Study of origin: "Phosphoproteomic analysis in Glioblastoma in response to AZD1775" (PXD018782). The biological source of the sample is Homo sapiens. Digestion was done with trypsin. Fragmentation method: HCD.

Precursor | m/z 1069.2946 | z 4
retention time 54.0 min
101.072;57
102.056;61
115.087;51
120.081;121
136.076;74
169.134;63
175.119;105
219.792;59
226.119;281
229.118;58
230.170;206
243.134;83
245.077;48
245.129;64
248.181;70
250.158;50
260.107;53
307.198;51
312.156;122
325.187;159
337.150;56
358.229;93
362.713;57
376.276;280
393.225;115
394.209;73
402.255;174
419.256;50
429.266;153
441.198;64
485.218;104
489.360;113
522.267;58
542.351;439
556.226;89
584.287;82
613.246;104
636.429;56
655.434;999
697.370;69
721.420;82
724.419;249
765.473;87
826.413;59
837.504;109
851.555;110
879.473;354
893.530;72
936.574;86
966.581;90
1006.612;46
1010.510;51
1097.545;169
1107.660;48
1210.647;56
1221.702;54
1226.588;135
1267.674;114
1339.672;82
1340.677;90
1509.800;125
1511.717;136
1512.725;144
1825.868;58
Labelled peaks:
101.072: Imm-Q
102.056: Imm-E
120.081: Imm-F
136.076: Imm-Y
230.170: intact tag
376.276: y(1)+
402.255: b(2)+
489.360: y(2)+
636.429: y(3)+
724.419: b(5)+
765.473: y(4)+
837.504: b(6)+
893.530: y(5)+
936.574: b(7)+
1006.612: y(6)+
1107.660: y(7)+
1221.702: y(8)+
Interpretation: [TMT6plex]-ATPPQIVNGDQYC[Carbamidomethyl]GDYELFVEAVEQNTLQEFLK[TMT6plex]
Posterior probability: 90%
Modifications: a TMT 6/10/11-plex tag on the N-terminus, carbamidomethylation on C13 and a TMT 6/10/11-plex tag on K33
Monoisotopic mass: 4273.1295 Da
Share of listed intensity explained: 25%
Bond coverage: 12 of 32
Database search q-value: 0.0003
Residues whose order the peaks leave open: A1-T2, P3-Q5, N8-Q25
Another precursor seems to contribute: [TMT6plex]-QALIPVDEDGLEPQVC[Carbamidomethyl]VIELGGTVGDIESMPFIEAFR, 4+, precursor 1069.05. Ions: y(1)+ 175.119, y(3)+ 393.225, b(2)+ 429.266, y(4)+ 522.267, b(3)+ 542.351, b(4)+ 655.434, b(6)+ 851.555, y(7)+ 879.473, b(7)+ 966.581, y(8)+ 1010.510, y(9)+ 1097.545, b(9)+ 1210.647, y(10)+ 1226.588, b(10)+ 1267.674, y(11)+ 1339.672, b(12)+ 1509.800, y(13)+ 1511.717, y(17)+ 1825.868